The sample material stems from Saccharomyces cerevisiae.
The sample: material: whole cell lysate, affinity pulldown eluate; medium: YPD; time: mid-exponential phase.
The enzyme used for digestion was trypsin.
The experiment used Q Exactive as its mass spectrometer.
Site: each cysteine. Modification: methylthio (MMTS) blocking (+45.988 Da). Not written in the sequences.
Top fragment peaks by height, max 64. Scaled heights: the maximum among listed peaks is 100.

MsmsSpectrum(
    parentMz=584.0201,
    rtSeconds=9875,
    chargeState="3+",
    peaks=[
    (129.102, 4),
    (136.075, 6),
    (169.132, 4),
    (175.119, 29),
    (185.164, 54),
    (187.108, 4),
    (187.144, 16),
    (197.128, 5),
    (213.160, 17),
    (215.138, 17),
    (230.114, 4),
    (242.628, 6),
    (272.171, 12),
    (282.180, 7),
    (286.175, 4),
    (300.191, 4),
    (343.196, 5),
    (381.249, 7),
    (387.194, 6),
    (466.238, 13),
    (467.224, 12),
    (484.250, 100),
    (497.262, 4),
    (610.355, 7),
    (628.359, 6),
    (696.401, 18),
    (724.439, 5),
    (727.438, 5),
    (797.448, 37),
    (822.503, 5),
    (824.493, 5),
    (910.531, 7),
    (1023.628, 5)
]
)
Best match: LVSVVTQLLTLVPPDR, probability 99%
PTMs: none
Formula: C80H140N20O23
Monoisotopic mass: 1749.0400 Da
Intensity explained: 88%
Bonds covered: 9 of 15
From protein: Partitioning protein REP2 (REP2, P03872)
Residues: 178-193
Protein's organism: Saccharomyces cerevisiae
Measured neutral mass: 1749.038 Da
Assignments: 169.132 is internal-VP-CO, 175.119 is y_1, 185.164 is a_2, 187.108 is internal-VS, 187.144 is internal-LT-CO, 197.128 is internal-VP, 213.160 is b_2, 215.138 is internal-LT, 230.114 is internal-TQ, 242.628 is y_4^2, 282.180 is b_3-H2O, 286.175 is internal-VSV, 300.191 is b_3, 343.196 is internal-TQL, 381.249 is b_4-H2O, 387.194 is y_3, 466.238 is y_4-H2O, 467.224 is y_4-NH3, 484.250 is y_4, 696.401 is y_6, 727.438 is b_7, 797.448 is y_7, 822.503 is b_8-H2O, 910.531 is y_8